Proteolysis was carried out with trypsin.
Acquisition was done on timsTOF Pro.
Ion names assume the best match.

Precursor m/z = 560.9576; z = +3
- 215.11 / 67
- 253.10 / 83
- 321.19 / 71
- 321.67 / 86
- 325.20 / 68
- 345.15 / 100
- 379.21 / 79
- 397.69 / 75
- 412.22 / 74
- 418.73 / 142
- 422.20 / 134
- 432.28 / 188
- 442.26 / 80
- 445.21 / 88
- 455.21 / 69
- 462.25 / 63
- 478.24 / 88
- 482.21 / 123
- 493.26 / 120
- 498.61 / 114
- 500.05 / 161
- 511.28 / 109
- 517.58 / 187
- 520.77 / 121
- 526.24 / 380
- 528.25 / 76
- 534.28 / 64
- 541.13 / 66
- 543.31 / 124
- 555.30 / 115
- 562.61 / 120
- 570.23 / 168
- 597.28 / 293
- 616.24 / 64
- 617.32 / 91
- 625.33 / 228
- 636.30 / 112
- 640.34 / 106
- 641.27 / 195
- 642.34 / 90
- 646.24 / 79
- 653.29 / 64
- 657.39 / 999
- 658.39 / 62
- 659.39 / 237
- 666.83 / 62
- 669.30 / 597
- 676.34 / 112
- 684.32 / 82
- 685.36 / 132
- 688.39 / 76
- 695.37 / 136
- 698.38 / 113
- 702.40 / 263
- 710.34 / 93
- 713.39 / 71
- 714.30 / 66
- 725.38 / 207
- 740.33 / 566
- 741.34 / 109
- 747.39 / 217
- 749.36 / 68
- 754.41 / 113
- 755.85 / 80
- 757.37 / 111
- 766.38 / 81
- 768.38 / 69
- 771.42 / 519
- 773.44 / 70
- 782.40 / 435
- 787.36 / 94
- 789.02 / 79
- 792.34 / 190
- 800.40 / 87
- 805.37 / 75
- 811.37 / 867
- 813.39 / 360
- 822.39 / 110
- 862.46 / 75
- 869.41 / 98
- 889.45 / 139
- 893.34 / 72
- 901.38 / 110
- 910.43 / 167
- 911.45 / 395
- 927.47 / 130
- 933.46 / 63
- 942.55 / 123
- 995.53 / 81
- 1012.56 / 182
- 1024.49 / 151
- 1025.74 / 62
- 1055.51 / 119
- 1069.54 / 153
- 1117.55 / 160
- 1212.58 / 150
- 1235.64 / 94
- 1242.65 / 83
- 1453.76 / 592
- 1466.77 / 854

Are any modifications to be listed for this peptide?
Yes. To report: oxidation on M4.

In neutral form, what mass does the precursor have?
1679.851 Da [(m/z − 1.00728) × 3].

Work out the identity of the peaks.
432.28 [y4], 657.39 [y6], 771.42 [y7], 1012.56 [y10], 698.38 [y13^2+], 1466.77 [y14], 215.11 [b2], 570.23 [b5], 669.30 [b6], 740.33 [b7], 811.37 [b8], 910.43 [b9], 1024.49 [b10], 543.31 [y5-NH3], 754.41 [y7-NH3], 725.38 [y14-NH3^2+], 676.34 [b7-CH4SO], 555.30 [precursor-NH3^3+], 379.21 [HVAA internal], 455.21 [VAM[Oxidation]H internal]

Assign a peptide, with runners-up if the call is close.
#1 DVAM[Oxidation]HVAAVNPQVVSK	confident, 99%

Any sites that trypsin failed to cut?
No.

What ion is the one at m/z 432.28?
The peak at m/z 432.28 is the ion y4, which here means the last 4 residues (VVSK), charge 1+.

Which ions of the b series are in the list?
b2, b5, b6, b7, b8, b9 and b10.

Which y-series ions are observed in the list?
y4, y6, y7, y10, y13 and y14.